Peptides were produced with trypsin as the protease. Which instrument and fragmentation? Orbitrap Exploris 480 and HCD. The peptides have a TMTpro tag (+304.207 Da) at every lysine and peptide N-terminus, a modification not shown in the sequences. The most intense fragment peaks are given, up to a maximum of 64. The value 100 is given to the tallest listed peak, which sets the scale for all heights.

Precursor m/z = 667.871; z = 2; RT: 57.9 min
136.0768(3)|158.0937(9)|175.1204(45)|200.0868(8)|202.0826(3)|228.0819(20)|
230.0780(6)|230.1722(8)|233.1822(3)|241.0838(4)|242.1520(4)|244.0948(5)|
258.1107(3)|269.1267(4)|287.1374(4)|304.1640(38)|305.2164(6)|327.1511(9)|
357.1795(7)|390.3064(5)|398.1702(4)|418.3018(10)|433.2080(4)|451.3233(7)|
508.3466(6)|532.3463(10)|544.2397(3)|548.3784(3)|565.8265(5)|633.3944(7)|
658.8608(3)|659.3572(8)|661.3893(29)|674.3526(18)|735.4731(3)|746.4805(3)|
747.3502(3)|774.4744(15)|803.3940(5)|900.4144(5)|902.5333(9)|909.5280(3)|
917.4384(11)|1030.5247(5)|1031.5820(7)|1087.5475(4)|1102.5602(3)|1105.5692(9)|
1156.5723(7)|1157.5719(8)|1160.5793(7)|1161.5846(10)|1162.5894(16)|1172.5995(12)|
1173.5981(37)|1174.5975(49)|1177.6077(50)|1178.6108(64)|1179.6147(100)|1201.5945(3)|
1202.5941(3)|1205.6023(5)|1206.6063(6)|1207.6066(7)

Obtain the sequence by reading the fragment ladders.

Taking the precursor at m/z 667.871 with its charge of 2+, we get a neutral mass of 1333.727 Da.

With water plus a proton (19.018) as the starting point, the y ladder from the C-terminus reads:
y1 175.1204: +156.1026 = R
y2 304.1640: +129.0436 = E
y3 433.2080: +129.0440 = E
y5 674.3526: +241.1446 = a gap (could be L/I + Q, in either order)
y6 803.3940: +129.0414 = E
y7 917.4384: +114.0444 = N
How far from the last y ion to MH+? 417.30 = L/I with the terminal +304.21

Start at 1.007 (a proton) and follow the b series from the N-terminus:
b1 418.3018: +417.2945 = L/I with the terminal +304.21
b2 532.3463: +114.0445 = N
b3 661.3893: +129.0430 = E
b4 774.4744: +113.0851 = L/I
b5 902.5333: +128.0589 = Q
b6 1031.5820: +129.0487 = E
Remaining mass between the last b ion and MH+ - H2O: 285.14 = a gap (could be E + R, or V + W, in either order)

The sequence assigned to this spectrum is LNELQEER, and its computed mass is 1333.716 Da. The masses do not tell L from I, so that choice is not read from the ladders.

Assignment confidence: 99%
Fragment ions: 175.1204 (y1), 304.1640 (y2), 433.2080 (y3), 674.3526 (y5), 803.3940 (y6), 917.4384 (y7), 418.3018 (b1), 532.3463 (b2), 661.3893 (b3), 774.4744 (b4), 902.5333 (b5), 1031.5820 (b6), 158.0937 (y1-NH3), 287.1374 (y2-NH3), 544.2397 (y4-NH3), 900.4144 (y7-NH3), 390.3064 (a1), 633.3944 (a3), 746.4805 (a4), 658.8608 (prec-H2O(2+)), 659.3572 (prec-NH3(2+)), 357.1795 (int(NEL)), 305.2164 (intact tag)